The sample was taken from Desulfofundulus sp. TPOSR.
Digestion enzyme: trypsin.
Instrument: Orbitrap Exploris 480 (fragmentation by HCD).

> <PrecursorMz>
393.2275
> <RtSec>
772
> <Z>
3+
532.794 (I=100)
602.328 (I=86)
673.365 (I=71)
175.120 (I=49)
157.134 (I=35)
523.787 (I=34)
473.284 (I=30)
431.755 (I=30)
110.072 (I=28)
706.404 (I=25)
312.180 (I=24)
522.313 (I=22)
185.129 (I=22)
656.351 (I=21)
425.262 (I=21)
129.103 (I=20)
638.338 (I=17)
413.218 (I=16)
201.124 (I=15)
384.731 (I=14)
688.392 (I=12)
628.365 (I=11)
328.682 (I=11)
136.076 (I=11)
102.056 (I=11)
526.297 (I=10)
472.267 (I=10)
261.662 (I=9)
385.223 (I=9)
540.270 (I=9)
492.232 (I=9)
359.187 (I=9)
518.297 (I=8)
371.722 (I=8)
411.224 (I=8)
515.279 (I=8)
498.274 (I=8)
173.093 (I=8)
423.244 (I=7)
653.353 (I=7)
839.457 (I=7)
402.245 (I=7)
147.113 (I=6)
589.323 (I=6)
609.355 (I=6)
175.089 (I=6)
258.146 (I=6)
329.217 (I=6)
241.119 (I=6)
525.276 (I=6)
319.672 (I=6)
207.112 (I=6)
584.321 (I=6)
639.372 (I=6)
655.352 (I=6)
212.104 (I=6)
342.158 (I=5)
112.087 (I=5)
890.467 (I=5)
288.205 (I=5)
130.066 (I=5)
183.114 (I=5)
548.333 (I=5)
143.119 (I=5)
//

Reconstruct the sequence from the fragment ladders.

At charge 3+, a precursor m/z of 393.2275 gives a neutral mass of 1176.661 Da.

y-ion ladder, read starting at the C-terminus, from H2O plus a proton (19.018):
y1 175.120: +156.102 = R
y2 312.180: +137.060 = H
y3 425.262: +113.082 = L/I
y4 522.313: +97.051 = P
y5 609.355: +87.042 = S
y6 706.404: +97.049 = P
MH+ minus the last y ion: 471.26 = unidentified residues

b ladder as read from the N-terminus, with a proton (1.007) as the base:
b? 472.267: +471.260 = unidentified residues
b? 656.351: +184.084 = possibly P + S

That gives [471.260]PSPLHR; these steps do not settle the rest. Any L could be I.

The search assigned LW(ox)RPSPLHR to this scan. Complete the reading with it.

471.260 = LW(ox)R (calculated 471.259)
Total: 1176.652 Da calculated, 1176.661 Da from the precursor.

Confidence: 90%
Fragment ions: imm. H = 110.07, imm. R-NH3 = 112.09, y1 = 175.12, y4++ = 261.66, y2 = 312.18, b5-H2O++ = 319.67, b5++ = 328.68, int W(ox)R = 359.19, y7-NH3++ = 423.24, y3 = 425.26, y7++ = 431.76, b3 = 472.27, y4 = 522.31, y8-H2O++ = 523.79, y8++ = 532.79, y5 = 609.36, b5-H2O = 638.34, b5 = 656.35, y6-H2O = 688.39, y6 = 706.40